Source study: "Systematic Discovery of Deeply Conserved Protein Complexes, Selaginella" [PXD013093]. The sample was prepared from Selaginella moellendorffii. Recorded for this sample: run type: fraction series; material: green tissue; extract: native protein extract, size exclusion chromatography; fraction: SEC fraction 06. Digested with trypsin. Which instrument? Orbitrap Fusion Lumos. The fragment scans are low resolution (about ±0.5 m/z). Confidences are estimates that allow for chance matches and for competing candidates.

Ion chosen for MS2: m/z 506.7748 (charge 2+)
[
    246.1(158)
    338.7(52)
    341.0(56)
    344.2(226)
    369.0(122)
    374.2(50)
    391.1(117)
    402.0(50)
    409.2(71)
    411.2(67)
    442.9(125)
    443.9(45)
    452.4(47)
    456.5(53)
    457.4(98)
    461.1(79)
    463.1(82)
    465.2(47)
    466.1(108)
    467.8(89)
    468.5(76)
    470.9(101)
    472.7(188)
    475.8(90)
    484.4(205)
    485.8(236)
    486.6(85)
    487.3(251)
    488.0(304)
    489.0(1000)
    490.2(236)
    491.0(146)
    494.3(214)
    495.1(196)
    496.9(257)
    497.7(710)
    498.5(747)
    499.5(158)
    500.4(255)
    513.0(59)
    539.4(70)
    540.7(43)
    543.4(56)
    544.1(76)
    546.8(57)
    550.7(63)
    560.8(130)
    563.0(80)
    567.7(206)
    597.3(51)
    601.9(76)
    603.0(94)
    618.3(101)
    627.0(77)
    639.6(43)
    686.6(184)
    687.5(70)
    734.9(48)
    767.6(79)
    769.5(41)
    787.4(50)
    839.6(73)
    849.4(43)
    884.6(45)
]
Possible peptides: {"KPTPVDEAR": 0.95}
PTMs: none
Intensity explained: 11%
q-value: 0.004
Neutral mass: 1011.535 Da
Ion assignments: y2 at 246.1 | y8++ at 442.9 | parent-H2O++ at 497.7 | y7 at 787.4